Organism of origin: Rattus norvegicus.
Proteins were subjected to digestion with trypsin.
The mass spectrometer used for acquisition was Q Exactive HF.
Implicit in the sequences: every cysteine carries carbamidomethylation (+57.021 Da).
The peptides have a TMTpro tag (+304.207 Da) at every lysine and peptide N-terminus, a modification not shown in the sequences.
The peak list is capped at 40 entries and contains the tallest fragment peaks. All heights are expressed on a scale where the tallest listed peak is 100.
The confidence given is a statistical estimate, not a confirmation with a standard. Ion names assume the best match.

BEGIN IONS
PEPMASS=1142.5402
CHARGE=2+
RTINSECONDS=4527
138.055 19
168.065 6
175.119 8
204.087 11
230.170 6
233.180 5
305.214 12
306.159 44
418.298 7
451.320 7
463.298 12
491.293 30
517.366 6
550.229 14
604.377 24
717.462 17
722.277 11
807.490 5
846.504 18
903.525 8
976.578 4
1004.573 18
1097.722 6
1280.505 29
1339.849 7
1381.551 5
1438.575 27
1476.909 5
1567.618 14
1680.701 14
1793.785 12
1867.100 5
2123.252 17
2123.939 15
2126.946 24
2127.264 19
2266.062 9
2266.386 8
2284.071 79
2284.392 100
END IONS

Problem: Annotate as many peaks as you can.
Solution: 175.119 -> y1; 305.214 -> intact tag; 306.159 -> y2; 463.298 -> a1; 491.293 -> b1; 550.229 -> y4; 604.377 -> b2; 717.462 -> b3; 722.277 -> y6; 846.504 -> b4; 903.525 -> b5; 976.578 -> a6; 1004.573 -> b6; 1280.505 -> y12; 1381.551 -> y13; 1438.575 -> y14; 1567.618 -> y15; 1680.701 -> y16; 1793.785 -> y17; 2284.071 -> prec

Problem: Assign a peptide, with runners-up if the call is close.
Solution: WLLEGTPSSASEGDEDMR
Reliability: 99%

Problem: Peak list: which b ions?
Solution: b1, b2, b3, b4, b5 and b6.

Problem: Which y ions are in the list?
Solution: y1, y2, y4, y6, y12, y13, y14, y15, y16 and y17.

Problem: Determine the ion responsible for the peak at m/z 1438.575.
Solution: The annotation at m/z 1438.575 is y14, which stands for the last 14 residues (GTPSSASEGDEDMR), charge 1+.